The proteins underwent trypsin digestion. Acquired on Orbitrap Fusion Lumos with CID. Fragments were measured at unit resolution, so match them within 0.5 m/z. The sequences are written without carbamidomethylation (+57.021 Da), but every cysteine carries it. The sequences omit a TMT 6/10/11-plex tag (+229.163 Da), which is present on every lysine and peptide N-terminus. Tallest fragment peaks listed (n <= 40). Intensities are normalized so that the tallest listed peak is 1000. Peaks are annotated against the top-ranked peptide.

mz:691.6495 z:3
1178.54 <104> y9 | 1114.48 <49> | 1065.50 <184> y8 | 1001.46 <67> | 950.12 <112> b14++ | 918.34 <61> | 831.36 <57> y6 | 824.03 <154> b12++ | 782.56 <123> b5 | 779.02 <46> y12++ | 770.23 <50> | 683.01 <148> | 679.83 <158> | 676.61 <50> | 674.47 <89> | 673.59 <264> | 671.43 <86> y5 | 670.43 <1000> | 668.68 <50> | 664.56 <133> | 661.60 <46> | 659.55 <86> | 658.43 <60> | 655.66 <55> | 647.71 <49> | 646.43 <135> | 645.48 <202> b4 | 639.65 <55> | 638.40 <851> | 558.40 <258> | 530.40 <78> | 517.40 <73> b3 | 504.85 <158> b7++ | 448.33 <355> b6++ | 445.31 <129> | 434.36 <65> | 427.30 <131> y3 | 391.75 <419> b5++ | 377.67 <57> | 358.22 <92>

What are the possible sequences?
SAEQHLISM[Oxidation]CEDHDR
Probability: 0.99

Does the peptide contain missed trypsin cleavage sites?
None were missed.

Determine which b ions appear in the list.
b3, b4, b5, b6, b7, b12 and b14.

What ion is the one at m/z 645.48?
The signal at m/z 645.48 is annotated b4: the first 4 residues (SAEQ), charge 1+.